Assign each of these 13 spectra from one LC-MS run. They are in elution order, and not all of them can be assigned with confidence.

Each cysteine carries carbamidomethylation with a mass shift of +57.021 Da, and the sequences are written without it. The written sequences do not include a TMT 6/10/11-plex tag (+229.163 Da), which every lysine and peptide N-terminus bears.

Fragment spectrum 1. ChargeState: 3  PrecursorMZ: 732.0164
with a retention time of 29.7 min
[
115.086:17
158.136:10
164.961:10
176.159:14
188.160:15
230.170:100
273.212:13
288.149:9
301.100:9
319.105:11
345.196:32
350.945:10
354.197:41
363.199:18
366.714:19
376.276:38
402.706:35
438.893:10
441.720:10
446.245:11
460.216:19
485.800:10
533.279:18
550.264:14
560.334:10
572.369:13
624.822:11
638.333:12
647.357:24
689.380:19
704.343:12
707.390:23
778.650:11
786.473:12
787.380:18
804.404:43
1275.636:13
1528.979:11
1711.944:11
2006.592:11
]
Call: DTSRN[Deamidated]CS[Phospho]ASTSQGRK
Estimated confidence: favoured, 70%
Ion assignments:
  230.170 whole tag
  345.196 b1
  376.276 y1
  402.706 b5++
  446.245 b2
  460.216 internal TSRN[Deamidated]
  533.279 b3
  572.369 y3-NH3
  689.380 b4
  704.343 y11-H3PO4++
  786.473 y5-H2O
  787.380 b5-NH3
  804.404 b5

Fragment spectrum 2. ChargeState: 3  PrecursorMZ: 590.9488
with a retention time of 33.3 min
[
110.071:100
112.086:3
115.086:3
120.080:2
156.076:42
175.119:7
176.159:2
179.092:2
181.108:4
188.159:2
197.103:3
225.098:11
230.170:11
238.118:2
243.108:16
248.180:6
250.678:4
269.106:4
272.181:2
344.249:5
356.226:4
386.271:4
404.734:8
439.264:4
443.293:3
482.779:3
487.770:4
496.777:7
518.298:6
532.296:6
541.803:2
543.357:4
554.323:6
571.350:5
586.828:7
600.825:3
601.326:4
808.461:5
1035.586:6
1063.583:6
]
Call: RGQPAS[Phospho]PSAHMVSH
Estimated confidence: uncertain, 50%
Ion assignments:
  110.071 H immonium
  112.086 R-NH3 immonium
  156.076 y1
  225.098 y2-H2O
  230.170 whole tag
  243.108 y2
  269.106 internal HM
  386.271 b1
  404.734 b6-H3PO4++
  443.293 b2
  496.777 b8-H3PO4++
  532.296 b9-H3PO4++
  543.357 a3
  554.323 b3-NH3
  571.350 b3
  600.825 b10-H3PO4++
  808.461 b6-H3PO4
  1063.583 b9-H3PO4

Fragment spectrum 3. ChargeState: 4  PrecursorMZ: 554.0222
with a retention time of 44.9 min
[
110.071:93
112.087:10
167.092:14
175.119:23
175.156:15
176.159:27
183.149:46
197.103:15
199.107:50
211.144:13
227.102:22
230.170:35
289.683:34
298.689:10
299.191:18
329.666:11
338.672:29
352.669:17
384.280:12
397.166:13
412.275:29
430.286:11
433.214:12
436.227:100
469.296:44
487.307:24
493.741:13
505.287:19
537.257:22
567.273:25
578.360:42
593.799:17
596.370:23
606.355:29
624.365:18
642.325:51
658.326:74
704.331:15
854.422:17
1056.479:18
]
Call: S[Phospho]LGHPEPLSN[Deamidated]GRPQGNSR
Estimated confidence: probable, 90%
Chemical formula: C86[13C]4H147N29[15N]O33P
Ion assignments:
  110.071 H immonium
  112.087 R-NH3 immonium
  175.119 y1
  183.149 internal PL-CO
  199.107 internal PE-CO
  211.144 internal PL
  227.102 internal PE
  230.170 whole tag
  329.666 y6++
  352.669 b4++
  397.166 b1
  412.275 b2-H3PO4
  433.214 y4
  436.227 y8++
  469.296 b3-H3PO4
  493.741 y9++
  537.257 y10++
  567.273 b3
  593.799 y11++
  606.355 b4-H3PO4
  642.325 y12++
  658.326 y6
  704.331 b4
  854.422 y8-NH3
  1056.479 y10-NH3

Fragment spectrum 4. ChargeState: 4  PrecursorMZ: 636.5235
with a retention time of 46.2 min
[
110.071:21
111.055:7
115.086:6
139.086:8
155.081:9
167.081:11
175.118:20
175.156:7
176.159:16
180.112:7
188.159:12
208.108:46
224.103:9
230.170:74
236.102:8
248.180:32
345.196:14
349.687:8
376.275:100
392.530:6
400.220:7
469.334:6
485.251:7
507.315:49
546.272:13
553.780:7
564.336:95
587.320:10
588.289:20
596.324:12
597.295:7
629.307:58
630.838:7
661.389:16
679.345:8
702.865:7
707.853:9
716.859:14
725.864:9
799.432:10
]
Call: DGSGT[Phospho]PSRHSLSGS[Phospho]S[Phospho]PGMK
Estimated confidence: uncertain, 60%
Runners-up: DGSGT[Phospho]PSRHSLS[Phospho]GSS[Phospho]PGMK - outside chance, 20%; DGSGTPS[Phospho]RHSLSGS[Phospho]S[Phospho]PGMK - outside chance, 5%; DGSGT[Phospho]PSRHSLS[Phospho]GS[Phospho]SPGMK - outside chance, 5%
Localization is not certain.
Ion assignments (top candidate):
  110.071 H immonium
  155.081 internal PG
  230.170 whole tag
  345.196 b1
  376.275 y1
  485.251 b8-H3PO4++
  507.315 y2
  546.272 b4
  553.780 b9-H3PO4++
  564.336 y3
  597.295 b10-H3PO4++
  629.307 b5-H3PO4
  661.389 y4
  725.864 b13-H3PO4++

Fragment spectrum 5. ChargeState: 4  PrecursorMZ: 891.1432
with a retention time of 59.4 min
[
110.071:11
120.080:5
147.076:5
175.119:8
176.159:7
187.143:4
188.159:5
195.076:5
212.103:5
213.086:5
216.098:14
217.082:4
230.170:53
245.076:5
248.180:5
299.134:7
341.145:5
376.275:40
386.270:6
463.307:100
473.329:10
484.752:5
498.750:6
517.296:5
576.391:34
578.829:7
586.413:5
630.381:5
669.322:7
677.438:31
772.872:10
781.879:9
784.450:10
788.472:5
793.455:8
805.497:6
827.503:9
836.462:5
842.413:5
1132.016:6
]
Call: RGLRDS[Phospho]HS[Phospho]S[Phospho]EEDEASSQTDLSQTISK
Estimated confidence: outside chance, 5%
Runners-up: RGLRDS[Phospho]HSS[Phospho]EEDEAS[Phospho]SQTDLSQTISK - outside chance, 5%; RGLRDS[Phospho]HS[Phospho]SEEDEAS[Phospho]SQTDLSQTISK - outside chance, 5%; RGLRDS[Phospho]HSSEEDEAS[Phospho]S[Phospho]QTDLSQTISK - outside chance, 5%
Localization is not certain.
Ion assignments (top candidate):
  110.071 H immonium
  216.098 internal SQ
  217.082 internal TD
  230.170 whole tag
  245.076 internal ED
  376.275 y1
  386.270 b1
  463.307 y2
  517.296 b7-H3PO4++
  576.391 y3
  677.438 y4
  788.472 y5-NH3
  805.497 y5
  827.503 b5

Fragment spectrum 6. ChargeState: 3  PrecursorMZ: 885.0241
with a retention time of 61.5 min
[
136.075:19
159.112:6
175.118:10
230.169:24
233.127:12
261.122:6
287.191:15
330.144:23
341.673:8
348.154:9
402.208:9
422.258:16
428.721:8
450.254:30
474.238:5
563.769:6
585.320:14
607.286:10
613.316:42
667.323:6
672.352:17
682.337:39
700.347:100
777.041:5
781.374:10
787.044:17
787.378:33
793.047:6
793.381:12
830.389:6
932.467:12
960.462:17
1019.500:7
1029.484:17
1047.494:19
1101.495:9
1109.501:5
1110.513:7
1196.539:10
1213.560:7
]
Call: GYYSPYSVSGS[Phospho]GS[Phospho]TAGSRTGS[Phospho]R
Estimated confidence: outside chance, 15%
Runners-up: GYYSPYSVSGS[Phospho]GS[Phospho]TAGSRT[Phospho]GSR - outside chance, 15%; GYYSPYSVSGS[Phospho]GST[Phospho]AGSRTGS[Phospho]R - outside chance, 10%; GYYSPYSVSGSGS[Phospho]T[Phospho]AGSRTGS[Phospho]R - outside chance, 10%
Localization is not certain.
Ion assignments (top candidate):
  136.075 Y immonium
  175.118 y1
  230.169 whole tag
  233.127 internal PY-CO
  261.122 internal PY
  287.191 b1
  330.144 internal YSP-H2O
  348.154 internal YSP
  402.208 y4-H3PO4
  422.258 a2
  450.254 b2
  585.320 a3
  613.316 b3
  672.352 a4
  682.337 b4-H2O
  700.347 b4
  932.467 a6
  960.462 b6
  1019.500 a7
  1029.484 b7-H2O
  1047.494 b7

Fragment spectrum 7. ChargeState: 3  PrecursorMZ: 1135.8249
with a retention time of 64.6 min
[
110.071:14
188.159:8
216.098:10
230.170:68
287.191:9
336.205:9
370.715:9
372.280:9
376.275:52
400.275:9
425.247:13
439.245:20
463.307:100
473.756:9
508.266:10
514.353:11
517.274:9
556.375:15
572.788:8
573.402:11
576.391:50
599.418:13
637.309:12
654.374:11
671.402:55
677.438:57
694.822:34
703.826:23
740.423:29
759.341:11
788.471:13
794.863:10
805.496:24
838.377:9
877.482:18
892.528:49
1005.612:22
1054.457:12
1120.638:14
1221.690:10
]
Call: GLRDS[Phospho]HS[Phospho]S[Phospho]EEDEASSQTDLSQTISK
Estimated confidence: outside chance, 20%
Runners-up: GLRDS[Phospho]HSS[Phospho]EEDEAS[Phospho]SQTDLSQTISK - outside chance, 15%; GLRDS[Phospho]HS[Phospho]SEEDEAS[Phospho]SQTDLSQTISK - outside chance, 15%; GLRDS[Phospho]HSSEEDEAS[Phospho]S[Phospho]QTDLSQTISK - outside chance, 15%
Localization is not certain.
Ion assignments (top candidate):
  110.071 H immonium
  216.098 internal SQ
  230.170 whole tag
  287.191 b1
  336.205 b4++
  370.715 b5-H3PO4++
  372.280 a2
  376.275 y1
  400.275 b2
  439.245 b6-H3PO4++
  463.307 y2
  556.375 b3
  576.391 y3
  654.374 b4-NH3
  671.402 b4
  677.438 y4
  740.423 b5-H3PO4
  788.471 y5-NH3
  805.496 y5
  877.482 b6-H3PO4
  892.528 y6
  1005.612 y7
  1120.638 y8
  1221.690 y9

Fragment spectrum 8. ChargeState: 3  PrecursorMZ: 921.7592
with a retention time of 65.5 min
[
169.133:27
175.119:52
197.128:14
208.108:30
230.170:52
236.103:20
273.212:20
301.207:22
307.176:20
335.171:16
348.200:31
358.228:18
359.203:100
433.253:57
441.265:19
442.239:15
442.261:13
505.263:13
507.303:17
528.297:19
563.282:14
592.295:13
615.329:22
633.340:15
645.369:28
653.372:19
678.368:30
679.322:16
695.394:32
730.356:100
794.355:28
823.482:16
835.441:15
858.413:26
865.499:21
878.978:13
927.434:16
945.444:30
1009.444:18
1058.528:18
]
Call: AGM[Oxidation]SSNQSISS[Phospho]PVLDAVPRT[Phospho]PSR with an M+1 precursor
Estimated confidence: outside chance, 30%
Runners-up: AGM[Oxidation]SSNQS[Phospho]ISSPVLDAVPRT[Phospho]PSR with an M+1 precursor - outside chance, 25%; AGM[Oxidation]SS[Phospho]NQSISSPVLDAVPRT[Phospho]PSR with an M+1 precursor - outside chance, 15%; AGM[Oxidation]SSNQSIS[Phospho]SPVLDAVPRT[Phospho]PSR with an M+1 precursor - outside chance, 5%
Localization is not certain.
Ion assignments (top candidate):
  169.133 internal PV-CO
  175.119 y1
  197.128 internal PV
  230.170 whole tag
  273.212 a1
  301.207 b1
  348.200 y6-H3PO4++
  358.228 b2
  359.203 y3
  433.253 y8-H3PO4++
  441.265 b3-CH4SO
  442.239 y4-H3PO4
  505.263 b3
  528.297 b4-CH4SO
  592.295 b4
  615.329 b5-CH4SO
  645.369 y12-H3PO4++
  679.322 b5
  695.394 y6-H3PO4
  865.499 y8-H3PO4

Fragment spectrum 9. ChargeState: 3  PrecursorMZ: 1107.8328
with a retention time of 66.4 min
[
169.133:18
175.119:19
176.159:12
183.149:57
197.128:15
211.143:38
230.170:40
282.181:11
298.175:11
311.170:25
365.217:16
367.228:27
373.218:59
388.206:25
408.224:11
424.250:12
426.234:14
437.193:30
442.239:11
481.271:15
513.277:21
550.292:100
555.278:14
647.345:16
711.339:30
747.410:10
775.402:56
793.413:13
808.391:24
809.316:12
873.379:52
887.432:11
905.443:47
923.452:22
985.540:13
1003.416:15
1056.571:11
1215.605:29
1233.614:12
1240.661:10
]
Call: HGGS[Phospho]PQPLATT[Phospho]PLSQEPVNPPSEAS[Phospho]PTR
Estimated confidence: uncertain, 60%
Runners-up: HGGS[Phospho]PQPLATTPLS[Phospho]QEPVNPPSEAS[Phospho]PTR - outside chance, 20%; HGGS[Phospho]PQPLAT[Phospho]TPLSQEPVNPPSEAS[Phospho]PTR - outside chance, 15%
Localization is not certain.
Ion assignments (top candidate):
  169.133 internal PV-CO
  175.119 y1
  183.149 internal PL-CO
  197.128 internal PV
  211.143 internal PL
  230.170 whole tag
  282.181 internal PLA
  298.175 internal PLS
  311.170 internal PVN
  367.228 b1
  373.218 y3
  388.206 b6-H3PO4++
  408.224 internal PVNP
  424.250 b2
  426.234 internal PLSQ
  437.193 b6++
  442.239 y4-H3PO4
  481.271 b3
  513.277 y5-H3PO4
  550.292 b4-H3PO4
  555.278 internal PLSQE
  647.345 b5-H3PO4
  775.402 b6-H3PO4
  809.316 y7-H2O
  873.379 b6
  923.452 y9-H3PO4
  985.540 b8-H3PO4
  1003.416 y9-H2O
  1056.571 b9-H3PO4
  1233.614 y12-H3PO4

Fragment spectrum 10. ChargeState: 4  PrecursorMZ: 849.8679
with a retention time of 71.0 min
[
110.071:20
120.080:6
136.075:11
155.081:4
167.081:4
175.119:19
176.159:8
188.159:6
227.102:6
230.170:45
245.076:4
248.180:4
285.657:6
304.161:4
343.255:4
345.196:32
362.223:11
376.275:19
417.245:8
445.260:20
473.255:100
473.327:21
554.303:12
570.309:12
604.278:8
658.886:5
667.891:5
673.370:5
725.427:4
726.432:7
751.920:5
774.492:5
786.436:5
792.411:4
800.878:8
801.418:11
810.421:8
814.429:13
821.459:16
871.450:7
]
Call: DQPPFGDS[Phospho]DDS[Phospho]VEADKSS[Phospho]PGIHLER
Estimated confidence: favoured, 65%
Runners-up: DQPPFGDS[Phospho]DDS[Phospho]VEADKS[Phospho]SPGIHLER - outside chance, 15%; DQPPFGDS[Phospho]DDSVEADKS[Phospho]S[Phospho]PGIHLER - outside chance, 5%
Localization is not certain.
Ion assignments (top candidate):
  110.071 H immonium
  120.080 F immonium
  155.081 internal PG
  175.119 y1
  230.170 whole tag
  304.161 y2
  345.196 b1
  417.245 y3
  445.260 a2
  473.255 b2
  554.303 y4
  570.309 b3
  667.891 y10-H3PO4++
  673.370 internal EADK
  786.436 a5
  814.429 b5
  821.459 y7
  871.450 b6

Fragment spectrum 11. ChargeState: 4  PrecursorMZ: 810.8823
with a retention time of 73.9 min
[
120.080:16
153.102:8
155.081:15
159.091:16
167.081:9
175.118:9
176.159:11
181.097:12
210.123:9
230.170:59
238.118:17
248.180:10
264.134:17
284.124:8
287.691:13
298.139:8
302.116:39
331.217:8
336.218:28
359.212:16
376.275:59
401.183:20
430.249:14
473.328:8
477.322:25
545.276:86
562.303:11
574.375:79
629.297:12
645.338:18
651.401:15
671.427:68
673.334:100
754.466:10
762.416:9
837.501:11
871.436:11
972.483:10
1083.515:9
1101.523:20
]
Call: EADQPTTEPGM[Oxidation]VLDSVEAGDTT[Phospho]PPTK
Estimated confidence: favoured, 70%
Runners-up: EADQPTTEPGM[Oxidation]VLDS[Phospho]VEAGDTTPPTK - outside chance, 10%; EADQPTTEPGM[Oxidation]VLDSVEAGDT[Phospho]TPPTK - outside chance, 5%
Localization is not certain.
Ion assignments (top candidate):
  155.081 internal PG
  230.170 whole tag
  284.124 internal EPG
  287.691 y3++
  302.116 internal PGM[Oxidation]
  331.217 a1
  336.218 y4++
  359.212 b1
  376.275 y1
  401.183 internal PGM[Oxidation]V
  430.249 b2
  477.322 y2
  545.276 b3
  574.375 y3
  629.297 internal PGM[Oxidation]VLD
  645.338 a4
  671.427 y4
  673.334 b4
  754.466 y5-H3PO4
  871.436 b6
  972.483 b7
  1083.515 b8-H2O
  1101.523 b8

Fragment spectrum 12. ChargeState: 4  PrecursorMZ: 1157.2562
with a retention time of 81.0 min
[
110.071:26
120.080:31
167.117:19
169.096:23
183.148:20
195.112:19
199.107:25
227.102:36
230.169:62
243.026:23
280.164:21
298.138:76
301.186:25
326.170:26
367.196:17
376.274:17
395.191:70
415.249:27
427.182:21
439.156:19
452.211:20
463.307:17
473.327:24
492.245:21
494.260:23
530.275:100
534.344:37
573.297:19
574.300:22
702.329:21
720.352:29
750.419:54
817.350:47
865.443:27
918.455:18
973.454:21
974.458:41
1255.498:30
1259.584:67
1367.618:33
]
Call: GQN[Deamidated]GDDSS[Phospho]AGGDFPPPAEVEPT[Phospho]PEAELLAQPCHDSEASK
Estimated confidence: probable, 90%
Chemical formula: C183[13C]8H293N47[15N]2O78P2S
Ion assignments:
  110.071 H immonium
  120.080 F immonium
  230.169 whole tag
  298.138 internal PAE
  326.170 internal VEP
  367.196 y5-NH3++
  376.274 y1
  395.191 internal PPAE
  415.249 b2
  427.182 internal PEAE
  463.307 y2
  492.245 internal PPPAE
  494.260 internal PPAEV
  530.275 b3
  534.344 y3
  702.329 b5
  750.419 y5
  817.350 b6
  865.443 y6
  1259.584 y9

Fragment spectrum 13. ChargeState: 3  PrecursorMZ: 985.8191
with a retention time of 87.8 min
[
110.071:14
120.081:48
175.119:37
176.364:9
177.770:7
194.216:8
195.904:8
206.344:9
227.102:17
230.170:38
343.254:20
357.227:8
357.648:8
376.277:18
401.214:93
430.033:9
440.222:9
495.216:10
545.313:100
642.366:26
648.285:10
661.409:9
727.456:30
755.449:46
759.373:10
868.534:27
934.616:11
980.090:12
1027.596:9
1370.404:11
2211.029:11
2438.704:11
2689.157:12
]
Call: LSDPLLPS[Phospho]PEDETGSLVHLEDPER with an M+1 precursor
Estimated confidence: uncertain, 50%
Runners-up: LSDPLLPSPEDETGS[Phospho]LVHLEDPER with an M+1 precursor - outside chance, 25%; LSDPLLPSPEDET[Phospho]GSLVHLEDPER with an M+1 precursor - outside chance, 15%
Localization is not certain.
Ion assignments (top candidate):
  110.071 H immonium
  175.119 y1
  227.102 internal PE
  230.170 whole tag
  343.254 b1
  401.214 y3
  495.216 internal HLED
  545.313 b3
  642.366 b4
  727.456 a5
  755.449 b5
  868.534 b6

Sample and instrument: The sample is from Homo sapiens. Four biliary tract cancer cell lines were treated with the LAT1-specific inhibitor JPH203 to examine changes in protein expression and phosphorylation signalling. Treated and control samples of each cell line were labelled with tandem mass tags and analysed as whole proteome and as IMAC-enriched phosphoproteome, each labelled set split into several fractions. Sample details: strain: KKU-100; material: biliary tract cancer cells; extract: IMAC phosphopeptide enrichment. Digested with trypsin. Instrument for these spectra: Q Exactive.